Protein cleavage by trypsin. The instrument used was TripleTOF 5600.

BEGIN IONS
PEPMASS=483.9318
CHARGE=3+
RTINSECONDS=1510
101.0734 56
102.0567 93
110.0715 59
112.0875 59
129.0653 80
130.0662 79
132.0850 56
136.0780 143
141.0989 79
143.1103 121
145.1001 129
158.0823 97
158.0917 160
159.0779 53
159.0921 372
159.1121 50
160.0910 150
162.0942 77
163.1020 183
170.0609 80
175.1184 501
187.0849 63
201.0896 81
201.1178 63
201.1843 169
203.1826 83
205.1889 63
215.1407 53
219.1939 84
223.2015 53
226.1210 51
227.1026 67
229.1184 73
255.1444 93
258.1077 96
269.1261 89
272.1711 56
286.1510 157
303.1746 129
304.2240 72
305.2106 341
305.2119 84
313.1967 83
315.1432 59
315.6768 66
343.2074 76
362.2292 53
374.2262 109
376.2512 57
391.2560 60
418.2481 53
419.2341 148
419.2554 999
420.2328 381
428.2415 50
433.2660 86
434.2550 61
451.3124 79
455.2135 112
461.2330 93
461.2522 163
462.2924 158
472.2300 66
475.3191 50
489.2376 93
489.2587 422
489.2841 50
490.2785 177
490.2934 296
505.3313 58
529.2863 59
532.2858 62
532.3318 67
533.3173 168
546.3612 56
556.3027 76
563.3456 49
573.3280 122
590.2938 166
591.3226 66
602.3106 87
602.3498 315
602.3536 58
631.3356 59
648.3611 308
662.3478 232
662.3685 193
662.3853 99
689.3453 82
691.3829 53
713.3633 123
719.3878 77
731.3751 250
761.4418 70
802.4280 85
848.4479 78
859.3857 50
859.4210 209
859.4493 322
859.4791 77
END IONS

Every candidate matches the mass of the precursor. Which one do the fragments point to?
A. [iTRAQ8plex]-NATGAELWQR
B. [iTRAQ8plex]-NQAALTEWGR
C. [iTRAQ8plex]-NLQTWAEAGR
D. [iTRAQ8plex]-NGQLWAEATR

Candidate A. Counting the matched b and y ions gives 12 for A, 2 for B, 6 for C and 2 for D.

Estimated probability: 0.90
Peak labels: 419.2554 = b1 | 175.1184 = y1 | 489.2587 = y3 | 159.0921 = immonium W | 859.4493 = y7 | 602.3498 = y4 | 648.3611 = b4 | 490.2934 = b2 | 731.3751 = y5 | 158.0917 = y1-NH3 | 462.2924 = a2 | 286.1510 = y2-NH3 | 303.1746 = y2 | 713.3633 = y5-H2O | 573.3280 = b3-H2O | 258.1077 = int. GAE | 802.4280 = y6 | 305.2119 = intact tag | 129.0653 = int. GA | 848.4479 = b6 | 719.3878 = b5 | 472.2300 = y3-NH3 | 391.2560 = a1 | 112.0875 = immonium R-NH3 | 315.1432 = int. WQ | 631.3356 = b4-NH3 | 159.0779 = int. TG | 563.3456 = a3